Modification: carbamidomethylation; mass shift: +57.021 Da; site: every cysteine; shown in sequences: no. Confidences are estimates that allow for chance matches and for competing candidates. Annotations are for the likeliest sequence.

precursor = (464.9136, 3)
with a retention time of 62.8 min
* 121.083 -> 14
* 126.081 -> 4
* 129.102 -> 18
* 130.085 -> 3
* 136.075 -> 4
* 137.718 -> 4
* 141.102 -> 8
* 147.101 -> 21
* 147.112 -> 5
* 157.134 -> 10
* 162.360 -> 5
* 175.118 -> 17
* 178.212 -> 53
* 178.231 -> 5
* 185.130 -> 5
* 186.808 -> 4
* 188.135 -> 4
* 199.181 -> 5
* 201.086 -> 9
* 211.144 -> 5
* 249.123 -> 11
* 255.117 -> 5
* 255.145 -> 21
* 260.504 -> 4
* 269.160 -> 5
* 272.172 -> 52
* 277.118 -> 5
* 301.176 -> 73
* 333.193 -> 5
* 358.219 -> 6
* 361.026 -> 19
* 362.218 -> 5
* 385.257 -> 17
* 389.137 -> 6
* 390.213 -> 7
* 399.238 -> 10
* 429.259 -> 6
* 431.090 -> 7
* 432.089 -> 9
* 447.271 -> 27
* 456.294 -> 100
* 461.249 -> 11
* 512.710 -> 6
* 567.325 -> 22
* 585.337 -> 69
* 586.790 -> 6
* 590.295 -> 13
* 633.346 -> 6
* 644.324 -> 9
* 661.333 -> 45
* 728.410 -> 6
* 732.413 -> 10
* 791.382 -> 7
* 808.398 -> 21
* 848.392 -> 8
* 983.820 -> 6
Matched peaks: 175.118 = y1; 272.172 = y2; 385.257 = y3; 456.294 = y4; 585.337 = y5; 732.413 = y6; 390.213 = b2; 461.249 = b3; 590.295 = b4; 661.333 = b5; 808.398 = b6; 255.145 = y2-NH3; 567.325 = y5-H2O; 791.382 = b6-NH3; 362.218 = a2; 157.134 = internal-AI-CO; 185.130 = internal-AI; 201.086 = internal-AE; 211.144 = internal-IP; 249.123 = internal-FE-CO; 277.118 = internal-FE
Top candidate: K(+114.04)FAEAFEAIPR - confident
Modifications: a diglycine remnant of ubiquitin on K1 | Formula: C64H97N17O18 | Precursor error: -0.6 ppm | Backbone bonds with an ion: 9 of 10 | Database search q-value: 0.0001 | Neutral mass: 1391.719 Da | Residues the ladder does not order: K1-F2

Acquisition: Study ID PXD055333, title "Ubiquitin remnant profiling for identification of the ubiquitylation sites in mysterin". The biological material was derived from Homo sapiens. Sample details: strain: HEK293T; material: cells; genotype: mysterin RING finger mutant (H4014N) overexpression; extract: K-ε-GG ubiquitin remnant peptide enrichment. Cleavage enzyme: trypsin. Instrument = Orbitrap Fusion Lumos; fragmentation = HCD.